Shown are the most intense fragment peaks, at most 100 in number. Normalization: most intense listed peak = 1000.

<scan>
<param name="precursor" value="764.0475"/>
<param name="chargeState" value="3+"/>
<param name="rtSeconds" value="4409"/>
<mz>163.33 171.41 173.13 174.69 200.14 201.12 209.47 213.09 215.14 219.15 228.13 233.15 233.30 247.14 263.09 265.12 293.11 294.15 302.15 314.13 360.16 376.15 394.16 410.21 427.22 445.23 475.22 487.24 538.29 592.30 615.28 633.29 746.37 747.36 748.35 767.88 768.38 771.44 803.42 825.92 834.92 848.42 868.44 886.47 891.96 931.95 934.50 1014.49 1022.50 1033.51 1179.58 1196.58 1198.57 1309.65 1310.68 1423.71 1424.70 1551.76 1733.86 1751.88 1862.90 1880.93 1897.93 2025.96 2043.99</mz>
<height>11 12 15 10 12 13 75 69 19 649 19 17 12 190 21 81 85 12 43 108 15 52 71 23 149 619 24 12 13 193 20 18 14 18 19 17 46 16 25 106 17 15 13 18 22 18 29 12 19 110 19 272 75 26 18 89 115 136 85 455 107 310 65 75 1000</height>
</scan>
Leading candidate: FVYETVQNIYSAKKENIDE
Confidence: very strong, 99%
Mods: none; Formula: C103H156N24O35; Calculated monoisotopic mass: 2289.1165 Da; Backbone bonds with an ion: 11 of 18; From protein: F-box only protein 21 (FBXO21, O94952); Protein's organism: Homo sapiens; Order taken from the database: F1-V2, S11-K13, K14-I17, D18-E19
Identified fragments: 263.09 -> y2 +DE | 747.36 -> y6 | 1033.51 -> y9 +SAK | 1196.58 -> y10 +Y | 1309.65 -> y11 +I | 1423.71 -> y12 +N | 1551.76 -> y13 +Q | 825.92 -> y14++ +V | 1751.88 -> y15 +T | 1880.93 -> y16 +E | 2043.99 -> y17 +Y | 1022.50 -> y17++ | 247.14 -> b2 +FV | 410.21 -> b3 +Y | 767.88 -> y13-NH3++ | 1733.86 -> y15-H2O | 1862.90 -> y16-H2O | 931.95 -> y16-H2O++ | 2025.96 -> y17-H2O | 891.96 -> b15-H2O++ | 1897.93 -> b16-NH3 | 219.15 -> a2 | 173.13 -> internal TV-CO | 200.14 -> internal AK | 201.12 -> internal TV | 228.13 -> internal VQ | 265.12 -> internal YE-CO | 293.11 -> internal YE | 376.15 -> internal YET-H2O | 394.16 -> internal YET | 1424.70 -> y12 13C

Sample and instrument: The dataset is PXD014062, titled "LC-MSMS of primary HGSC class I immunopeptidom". Sample origin: Homo sapiens. Tumor homogenized in CHAPS lysis buffer; MHC class I peptides immunoprecipitated with W6/32 antibody beads, dried; nano-LC C18 56-min gradient on Q Exactive HF, data-dependent top-20 MS/MS. Experimental condition: material: ovarian tumor tissue; clinical group: high-grade serous ovarian carcinoma; extract: MHC class I immunoprecipitated peptides (W6/32). No digest: the peptides were measured without adding a protease. Mass spectrometer: Q Exactive HF.